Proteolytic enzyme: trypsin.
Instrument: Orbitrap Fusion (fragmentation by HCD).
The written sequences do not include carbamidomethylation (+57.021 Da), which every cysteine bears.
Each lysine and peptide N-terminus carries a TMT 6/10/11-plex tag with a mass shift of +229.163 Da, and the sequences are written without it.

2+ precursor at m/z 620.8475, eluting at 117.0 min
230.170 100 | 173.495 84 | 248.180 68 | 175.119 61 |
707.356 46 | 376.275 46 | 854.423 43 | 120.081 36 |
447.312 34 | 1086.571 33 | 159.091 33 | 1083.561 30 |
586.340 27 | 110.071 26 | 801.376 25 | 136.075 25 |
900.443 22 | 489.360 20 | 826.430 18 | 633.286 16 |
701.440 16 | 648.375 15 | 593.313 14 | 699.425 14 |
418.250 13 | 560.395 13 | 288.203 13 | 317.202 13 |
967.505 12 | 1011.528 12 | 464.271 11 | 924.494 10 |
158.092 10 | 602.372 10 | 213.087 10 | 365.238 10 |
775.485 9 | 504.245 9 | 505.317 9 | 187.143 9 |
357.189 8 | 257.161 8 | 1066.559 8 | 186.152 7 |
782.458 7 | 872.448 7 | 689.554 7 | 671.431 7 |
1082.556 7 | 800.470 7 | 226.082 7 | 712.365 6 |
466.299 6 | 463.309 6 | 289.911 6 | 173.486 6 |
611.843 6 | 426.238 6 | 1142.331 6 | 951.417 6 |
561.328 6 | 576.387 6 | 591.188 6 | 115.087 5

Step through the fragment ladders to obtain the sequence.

The precursor m/z of 620.8475 at charge 2+ translates to a neutral mass of 1239.680 Da.

y ions read from the C-terminal end; the starting point is water plus a proton (19.018):
y1 175.119: +156.101 = R
y(n) 648.375: +473.256 = an unread stretch
y(n) 924.494: +276.119 = tentatively E + F, order unknown
From: last y ion; to: whole peptide (MH+); difference: 316.19 = S with the terminal +229.16

b ladder, starting at 1.007 for a proton, read from the N-terminus:
b1 317.202: +316.195 = S with the terminal +229.16
b2 464.271: +147.069 = F
b3 593.313: +129.042 = E
b4 707.356: +114.043 = N
b5 854.423: +147.067 = F
b6 967.505: +113.082 = L/I
From: last b ion; to: whole peptide (MH+ - H2O); difference: 255.17 = tentatively R + V, order unknown

Given the precursor mass, the b ion at 967.505 and the y ion at 175.119 break bonds that are 99.07 apart: V

Spectrum assigned to SFENFIVR (calc. 1239.681 Da). The ladders do not distinguish L from I.

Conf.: 0.99
Assigned peaks: 175.119 is y1, 648.375 is y5, 924.494 is y7, 317.202 is b1, 464.271 is b2, 593.313 is b3, 707.356 is b4, 854.423 is b5, 967.505 is b6, 158.092 is y1-NH3, 257.161 is y2-NH3, 826.430 is a5, 611.843 is precursor-H2O++, 120.081 is immonium F, 230.170 is tag ion
Probably co-isolated: CNEPAVWSQLAK (3+, m/z 621.01): 376.275 is y1, 447.312 is y2, 504.245 is b2, 560.395 is y3, 633.286 is b3, 775.485 is y5, 801.376 is b5, 900.443 is b6